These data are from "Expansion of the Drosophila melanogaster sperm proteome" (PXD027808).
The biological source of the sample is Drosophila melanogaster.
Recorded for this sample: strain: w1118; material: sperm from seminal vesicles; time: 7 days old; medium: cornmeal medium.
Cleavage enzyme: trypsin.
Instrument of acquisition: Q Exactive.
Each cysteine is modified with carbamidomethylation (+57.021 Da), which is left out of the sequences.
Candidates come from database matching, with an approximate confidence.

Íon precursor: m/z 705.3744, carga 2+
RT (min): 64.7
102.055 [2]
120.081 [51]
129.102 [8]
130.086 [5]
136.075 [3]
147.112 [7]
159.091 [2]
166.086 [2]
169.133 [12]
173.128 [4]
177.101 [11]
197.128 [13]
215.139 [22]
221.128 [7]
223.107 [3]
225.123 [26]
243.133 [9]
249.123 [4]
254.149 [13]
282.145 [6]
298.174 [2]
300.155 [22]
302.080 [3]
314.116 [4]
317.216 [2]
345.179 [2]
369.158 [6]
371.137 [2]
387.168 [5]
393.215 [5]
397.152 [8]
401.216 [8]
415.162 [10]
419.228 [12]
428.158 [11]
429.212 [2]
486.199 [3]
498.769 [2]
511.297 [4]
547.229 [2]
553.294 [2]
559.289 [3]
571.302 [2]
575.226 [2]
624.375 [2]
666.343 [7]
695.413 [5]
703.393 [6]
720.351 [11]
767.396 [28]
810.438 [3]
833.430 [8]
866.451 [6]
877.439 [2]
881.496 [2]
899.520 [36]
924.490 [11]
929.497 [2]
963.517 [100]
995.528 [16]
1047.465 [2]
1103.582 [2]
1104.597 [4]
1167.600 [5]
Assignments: 147.112 (y1 +K) | 393.215 (y3 +M(ox)V) | 666.343 (y6 +SSV) | 767.396 (y7 +T) | 866.451 (y8 +V) | 963.517 (y9 +P) | 1167.600 (y11 +GF) | 243.133 (b2 +EL) | 300.155 (b3 +G) | 129.102 (y1-H2O) | 130.086 (y1-NH3) | 703.393 (y7-CH4SO) | 899.520 (y9-CH4SO) | 225.123 (b2-H2O) | 282.145 (b3-H2O) | 429.212 (b4-H2O) | 102.055 (a1) | 215.139 (a2) | 169.133 (internal PV-CO) | 197.128 (internal PV) | 298.174 (internal PVT) | 401.216 (internal GFPV) | 571.302 (internal PVTSSV) | 120.081 (immonium F)
Best candidate: ELGFPVTSSVM(ox)VK
Reliability: 0.90
PTMs: oxidation on M11 | Intensity explained: 66% | Bonds covered: 8 of 12 | Taxon: Drosophila melanogaster | Observed mass: 1408.734 Da | Order not fixed by the main ion series: E1-L2, S8-V10, M11-V12